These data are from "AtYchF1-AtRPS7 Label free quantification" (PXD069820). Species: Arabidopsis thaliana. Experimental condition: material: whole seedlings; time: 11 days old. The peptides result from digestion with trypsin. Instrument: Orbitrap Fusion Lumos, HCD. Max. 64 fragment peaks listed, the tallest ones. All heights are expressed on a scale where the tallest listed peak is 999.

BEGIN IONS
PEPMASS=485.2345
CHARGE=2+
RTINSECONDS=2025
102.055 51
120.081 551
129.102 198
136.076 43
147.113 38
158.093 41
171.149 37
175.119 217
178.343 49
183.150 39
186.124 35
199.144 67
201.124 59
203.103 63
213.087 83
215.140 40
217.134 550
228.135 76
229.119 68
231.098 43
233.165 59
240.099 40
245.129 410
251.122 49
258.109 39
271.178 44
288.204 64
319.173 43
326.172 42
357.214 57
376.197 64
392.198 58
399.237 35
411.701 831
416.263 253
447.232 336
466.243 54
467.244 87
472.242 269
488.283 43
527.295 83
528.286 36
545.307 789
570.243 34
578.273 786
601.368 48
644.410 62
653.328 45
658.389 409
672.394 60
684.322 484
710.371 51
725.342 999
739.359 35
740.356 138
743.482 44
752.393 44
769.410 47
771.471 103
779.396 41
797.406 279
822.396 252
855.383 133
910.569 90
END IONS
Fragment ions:
m/z 725.342: y6
m/z 411.701: y7²⁺
m/z 578.273: y5
m/z 120.081: imm(F)
m/z 217.134: a2
m/z 245.129: b2
m/z 447.232: y4
m/z 822.396: y7
m/z 175.119: y1
m/z 376.197: y3
m/z 392.198: b3
m/z 158.093: y1-NH3
Top hit: FPFMANSR [very high, 99%]
Formula: C44H64N12O11S
Precursor error: +0.6 ppm
Share of listed intensity explained: 49%
Cleavages seen: 6 of 7
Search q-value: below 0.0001
Measured neutral mass: 968.454 Da
Order not fixed by the main ion series: N6-S7
Looks chimeric with: KVEDPDLLEQIR/3 at m/z 485.60, with y2 288.204, b3 357.214, y3 416.263, b4 472.242, y4 545.307, y5 658.389, b6 684.322, y6 771.471, b7 797.406